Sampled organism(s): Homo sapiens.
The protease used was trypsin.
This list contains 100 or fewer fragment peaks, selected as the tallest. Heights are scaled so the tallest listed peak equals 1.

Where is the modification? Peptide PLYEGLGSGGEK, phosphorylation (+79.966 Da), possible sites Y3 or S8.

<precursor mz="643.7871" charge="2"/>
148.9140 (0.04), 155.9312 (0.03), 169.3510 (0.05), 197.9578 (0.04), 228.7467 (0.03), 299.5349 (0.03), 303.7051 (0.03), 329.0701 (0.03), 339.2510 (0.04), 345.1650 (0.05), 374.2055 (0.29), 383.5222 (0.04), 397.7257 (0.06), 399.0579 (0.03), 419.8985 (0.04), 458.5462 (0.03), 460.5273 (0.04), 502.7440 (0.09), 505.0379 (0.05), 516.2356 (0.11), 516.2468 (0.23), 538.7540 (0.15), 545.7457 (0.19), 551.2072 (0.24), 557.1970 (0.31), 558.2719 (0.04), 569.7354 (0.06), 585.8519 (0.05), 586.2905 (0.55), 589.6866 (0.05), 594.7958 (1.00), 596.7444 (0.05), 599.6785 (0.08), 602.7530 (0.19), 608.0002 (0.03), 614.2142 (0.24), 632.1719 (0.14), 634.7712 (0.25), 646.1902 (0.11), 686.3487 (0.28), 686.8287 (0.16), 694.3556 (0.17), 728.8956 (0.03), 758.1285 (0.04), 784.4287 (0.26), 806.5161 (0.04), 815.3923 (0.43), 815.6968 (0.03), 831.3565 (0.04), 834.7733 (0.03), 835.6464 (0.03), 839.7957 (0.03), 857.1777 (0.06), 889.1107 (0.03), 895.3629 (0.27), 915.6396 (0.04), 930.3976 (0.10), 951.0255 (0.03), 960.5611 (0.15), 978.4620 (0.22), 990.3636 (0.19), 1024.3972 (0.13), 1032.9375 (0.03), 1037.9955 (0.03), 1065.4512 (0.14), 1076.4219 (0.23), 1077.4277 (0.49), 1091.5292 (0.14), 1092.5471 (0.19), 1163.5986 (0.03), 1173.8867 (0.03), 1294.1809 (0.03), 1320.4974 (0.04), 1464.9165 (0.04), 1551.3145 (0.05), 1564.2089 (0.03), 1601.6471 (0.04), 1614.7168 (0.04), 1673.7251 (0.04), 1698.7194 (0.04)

There is a fit between b3 at 374.2055, y5 at 557.1970 and y6 at 614.2142 and S8, and none between b3 at 374.2055, y5 at 557.1970 and y6 at 614.2142 and Y3. It is on S8, making the peptide PLYEGLGS[Phospho]GGEK.

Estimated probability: 99%
Peaks accounted for: 374.2055 is b3 | 516.2468 is y6-H3PO4 | 557.1970 is y5 | 594.7958 is p-H3PO4²⁺ | 614.2142 is y6 | 634.7712 is p-H2O²⁺ | 686.3487 is y8-H3PO4 | 815.3923 is y9-H3PO4 | 895.3629 is y9-H2O | 978.4620 is y10-H3PO4 | 1076.4219 is y10 | 1091.5292 is y11-H3PO4